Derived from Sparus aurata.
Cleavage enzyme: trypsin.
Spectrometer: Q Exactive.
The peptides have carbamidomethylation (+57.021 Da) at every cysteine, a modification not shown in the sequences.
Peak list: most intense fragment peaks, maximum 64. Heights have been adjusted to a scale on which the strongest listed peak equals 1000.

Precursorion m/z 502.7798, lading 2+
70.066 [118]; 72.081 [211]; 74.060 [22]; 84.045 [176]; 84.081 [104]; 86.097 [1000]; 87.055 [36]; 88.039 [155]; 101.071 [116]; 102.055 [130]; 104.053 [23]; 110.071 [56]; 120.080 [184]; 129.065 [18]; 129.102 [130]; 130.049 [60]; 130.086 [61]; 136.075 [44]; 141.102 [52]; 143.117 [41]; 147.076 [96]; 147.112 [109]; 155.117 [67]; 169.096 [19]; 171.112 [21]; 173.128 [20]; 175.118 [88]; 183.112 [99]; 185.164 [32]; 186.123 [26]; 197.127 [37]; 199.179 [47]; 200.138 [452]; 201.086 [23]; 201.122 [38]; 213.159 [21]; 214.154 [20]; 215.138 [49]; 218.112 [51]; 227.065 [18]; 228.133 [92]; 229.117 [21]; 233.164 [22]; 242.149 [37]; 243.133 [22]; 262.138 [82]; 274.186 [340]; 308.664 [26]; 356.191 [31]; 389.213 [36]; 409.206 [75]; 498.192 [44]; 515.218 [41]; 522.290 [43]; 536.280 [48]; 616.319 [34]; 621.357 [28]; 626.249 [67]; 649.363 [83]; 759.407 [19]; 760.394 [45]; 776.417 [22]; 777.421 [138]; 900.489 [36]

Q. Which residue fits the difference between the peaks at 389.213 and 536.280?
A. Gap of 147.067 observed, consistent with residue mass 147.068 for phenylalanine (F).

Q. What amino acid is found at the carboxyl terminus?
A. Arginine, written R.

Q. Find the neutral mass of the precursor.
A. 1003.545 Da, where the mass equals 2 times (m/z − 1.00728).

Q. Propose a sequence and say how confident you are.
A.
1) NIQLFDVR: 99%

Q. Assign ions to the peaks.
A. 72.081 [immonium V], 84.045 [immonium Q-NH3], 86.097 [immonium L/I], 87.055 [a1], 88.039 [immonium D], 101.071 [immonium Q], 120.080 [immonium F], 175.118 [y1], 200.138 [a2], 214.154 [int IQ-CO], 228.133 [b2], 242.149 [int IQ], 274.186 [y2], 356.191 [b3], 389.213 [y3], 536.280 [y4], 649.363 [y5], 759.407 [y6-H2O], 760.394 [y6-NH3], 777.421 [y6]

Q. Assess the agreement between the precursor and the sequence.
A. From the calculated m/z, 502.7798, an error of 0.0 ppm follows.

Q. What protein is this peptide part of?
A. Thiosulfate:glutathione sulfurtransferase-like (si:ch211-161h7.8, A0A671W8U0), residues 76 to 83.

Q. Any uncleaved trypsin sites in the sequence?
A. None.

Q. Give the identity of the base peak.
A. The ion immonium L/I accounts for m/z 86.097: the immonium ion of leucine or isoleucine.